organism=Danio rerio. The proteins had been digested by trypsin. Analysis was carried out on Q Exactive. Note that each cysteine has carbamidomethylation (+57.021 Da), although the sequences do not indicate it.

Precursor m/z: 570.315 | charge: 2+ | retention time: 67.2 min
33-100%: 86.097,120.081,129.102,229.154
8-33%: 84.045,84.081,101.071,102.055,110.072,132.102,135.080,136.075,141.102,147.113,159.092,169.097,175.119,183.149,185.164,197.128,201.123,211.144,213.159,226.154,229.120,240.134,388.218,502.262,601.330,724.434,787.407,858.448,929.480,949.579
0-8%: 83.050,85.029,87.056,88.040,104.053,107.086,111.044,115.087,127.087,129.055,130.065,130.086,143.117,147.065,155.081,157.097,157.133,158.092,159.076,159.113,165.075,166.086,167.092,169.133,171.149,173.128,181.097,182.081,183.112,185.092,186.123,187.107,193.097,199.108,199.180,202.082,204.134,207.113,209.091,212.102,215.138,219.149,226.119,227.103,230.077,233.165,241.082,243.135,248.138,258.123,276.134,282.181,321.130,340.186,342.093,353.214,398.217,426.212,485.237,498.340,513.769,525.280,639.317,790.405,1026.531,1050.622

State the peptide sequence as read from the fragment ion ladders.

A neutral mass of 1138.615 Da follows from the precursor at m/z 570.315 with charge 2+.

Starting from water plus a proton (19.018), the y series reads from the C-terminus:
y1 147.113: +128.095 = K
y2 204.134: +57.021 = G
y4 388.218: +184.084 = a gap consistent with P + S
y5 502.262: +114.044 = N
y6 601.330: +99.068 = V
y7 787.407: +186.077 = W
y8 858.448: +71.041 = A
y9 929.480: +71.032 = A
y10 1026.531: +97.051 = P
The whole peptide (MH+) lies 113.09 above the last y ion, matching L/I

b-ion ladder, read starting at the N-terminus, from a single proton (1.007):
b2 211.144: +210.137 = a gap consistent with L/I + P
b3 282.181: +71.037 = A
b4 353.214: +71.033 = A

So far the sequence reads LPAAWVN[184.084 Da]GK, with masses in place of the unread parts. L = Leu or Ile.

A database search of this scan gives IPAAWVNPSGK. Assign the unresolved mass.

- PS: calculated 184.085, observed 184.084
Calculated mass 1138.613 Da; observed 1138.615 Da.

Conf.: 99%
Peak annotations:
- y1, 147.113
- y2, 204.134
- y4, 388.218
- y5, 502.262
- y6, 601.330
- y7, 787.407
- y8, 858.448
- y9, 929.480
- y10, 1026.531
- y10++, 513.769
- b2, 211.144
- b3, 282.181
- b4, 353.214
- y1-H2O, 129.102
- y1-NH3, 130.086
- y2-H2O, 186.123
- y2-NH3, 187.107
- y5-NH3, 485.237
- a2, 183.149
- internal PAA, 240.134
- internal PAAW, 426.212
- internal PAAWV, 525.280
- Imm-K-NH3, 84.081
- Imm-L/I, 86.097
- Imm-N, 87.056
- Imm-W, 159.092